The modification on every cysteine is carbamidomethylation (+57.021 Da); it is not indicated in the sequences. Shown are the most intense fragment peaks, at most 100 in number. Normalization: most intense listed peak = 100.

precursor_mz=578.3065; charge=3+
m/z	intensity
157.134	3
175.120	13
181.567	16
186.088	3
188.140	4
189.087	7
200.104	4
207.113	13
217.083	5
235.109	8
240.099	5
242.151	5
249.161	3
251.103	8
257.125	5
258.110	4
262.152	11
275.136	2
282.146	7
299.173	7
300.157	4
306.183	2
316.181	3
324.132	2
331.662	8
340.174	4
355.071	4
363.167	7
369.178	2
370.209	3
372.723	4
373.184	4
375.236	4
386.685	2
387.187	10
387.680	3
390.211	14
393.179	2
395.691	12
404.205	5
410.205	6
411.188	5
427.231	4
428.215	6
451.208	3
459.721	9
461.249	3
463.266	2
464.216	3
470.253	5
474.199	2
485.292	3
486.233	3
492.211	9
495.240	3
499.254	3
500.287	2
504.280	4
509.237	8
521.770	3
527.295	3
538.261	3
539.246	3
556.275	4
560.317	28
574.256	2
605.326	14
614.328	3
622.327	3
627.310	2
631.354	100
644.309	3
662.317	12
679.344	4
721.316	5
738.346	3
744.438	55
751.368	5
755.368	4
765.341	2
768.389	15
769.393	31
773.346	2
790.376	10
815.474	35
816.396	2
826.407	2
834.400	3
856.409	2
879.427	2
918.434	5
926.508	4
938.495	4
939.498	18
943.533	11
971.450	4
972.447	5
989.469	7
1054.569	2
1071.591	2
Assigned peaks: y1 at 175.120; y2 at 262.152; y3 at 390.211; y4 at 560.317; y5 at 631.354; y5^2 at 316.181; y6 at 744.438; y6^2 at 372.723; y7 at 815.474; y8 at 943.533; y9 at 1071.591; b2 at 235.109; b3 at 363.167; b4 at 492.211; b5 at 662.317; b5^2 at 331.662; b6 at 790.376; b6^2 at 395.691; b7 at 918.434; b7^2 at 459.721; b8 at 989.469; b8^2 at 495.240; y3-NH3 at 373.184; y5-NH3 at 614.328; y8-NH3 at 926.508; y8-H2O^2 at 463.266; y9-NH3 at 1054.569; y9-H2O^2 at 527.295; b4-H2O at 474.199; b5-H2O at 644.309; b6-NH3 at 773.346; b6-H2O^2 at 386.685; b7-NH3^2 at 451.208; b8-NH3 at 972.447; b8-H2O^2 at 486.233; a2 at 207.113; a4 at 464.216; internal AQ at 200.104; internal QE-H2O at 240.099; internal AK[Acetyl] at 242.151; internal QQ at 257.125; internal QE at 258.110; internal EK[Acetyl]-H2O at 282.146; internal K[Acetyl]Q at 299.173; internal EK[Acetyl] at 300.157; internal AK[Acetyl]Q at 370.209; internal QEK[Acetyl]-H2O at 410.205; internal K[Acetyl]QQ at 427.231; internal QEK[Acetyl] at 428.215; internal AQEK[Acetyl] at 499.254; internal QEK[Acetyl]Q at 556.275
Suggested sequence: YAQEK[Acetyl]QQAIAK[Acetyl]QSR
Estimated probability: 90%
Elemental formula: C74H121N23O25; Calculated monoisotopic mass: 1731.8904 Da; Precursor mass error: +4.2 ppm; From protein: Vacuolar protein sorting-associated protein IST1 (IST1, P53843); Species: Saccharomyces cerevisiae; Residues the ladder does not order: Y1-A2

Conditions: Source organism: Saccharomyces cerevisiae. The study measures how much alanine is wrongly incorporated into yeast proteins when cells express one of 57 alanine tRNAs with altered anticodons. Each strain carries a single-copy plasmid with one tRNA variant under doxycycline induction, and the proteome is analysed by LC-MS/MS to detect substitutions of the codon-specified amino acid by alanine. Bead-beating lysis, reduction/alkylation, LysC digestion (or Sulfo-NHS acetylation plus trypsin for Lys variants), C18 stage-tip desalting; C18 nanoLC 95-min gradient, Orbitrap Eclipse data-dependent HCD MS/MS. Conditions of this sample: material: cells; medium: medium lacking leucine and uracil. Protease for the digest: trypsin. Fragmentation was carried out by HCD, with Orbitrap Eclipse as the instrument.